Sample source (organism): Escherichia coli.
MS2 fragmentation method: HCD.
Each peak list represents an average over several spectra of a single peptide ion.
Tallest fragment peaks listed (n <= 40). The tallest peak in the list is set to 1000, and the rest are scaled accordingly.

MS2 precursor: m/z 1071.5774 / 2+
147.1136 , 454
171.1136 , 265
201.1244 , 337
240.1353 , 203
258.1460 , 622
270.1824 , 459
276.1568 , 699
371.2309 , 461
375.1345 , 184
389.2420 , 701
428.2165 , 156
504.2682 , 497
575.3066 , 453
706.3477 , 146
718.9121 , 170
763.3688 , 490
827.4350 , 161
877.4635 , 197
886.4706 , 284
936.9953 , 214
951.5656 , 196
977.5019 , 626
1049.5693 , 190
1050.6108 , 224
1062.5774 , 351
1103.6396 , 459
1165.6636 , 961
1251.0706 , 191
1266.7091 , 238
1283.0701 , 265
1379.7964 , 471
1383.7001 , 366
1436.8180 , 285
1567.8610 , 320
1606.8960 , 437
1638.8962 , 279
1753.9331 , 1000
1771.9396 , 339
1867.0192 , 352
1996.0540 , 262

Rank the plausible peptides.
GLVTPVLRDVDTLGMADIEK (almost certain, 99%)

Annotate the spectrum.
b17 at 1753.9331 | b11 at 1165.6636 | y3 at 389.2420 | y2 at 276.1568 | y9 at 977.5019 | y2-H2O at 258.1460 | y4 at 504.2682 | y7 at 763.3688 | b13 at 1379.7964 | b4 at 371.2309 | b3 at 270.1824 | y1 at 147.1136 | y5 at 575.3066 | b18 at 1867.0192 | prec-H2O++ at 1062.5774 | y16 at 1771.9396 | int(VT) at 201.1244 | b15 at 1567.8610 | b14 at 1436.8180 | y16++ at 886.4706 | b16 at 1638.8962 | b2 at 171.1136 | b19 at 1996.0540 | b12 at 1266.7091 | y17++ at 936.9953 | b17++ at 877.4635 | b9 at 951.5656 | int(GMAD) at 375.1345 | b14++ at 718.9121 | y6 at 706.3477

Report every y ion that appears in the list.
y1, y2, y3, y4, y5, y6, y7, y9, y16 and y17.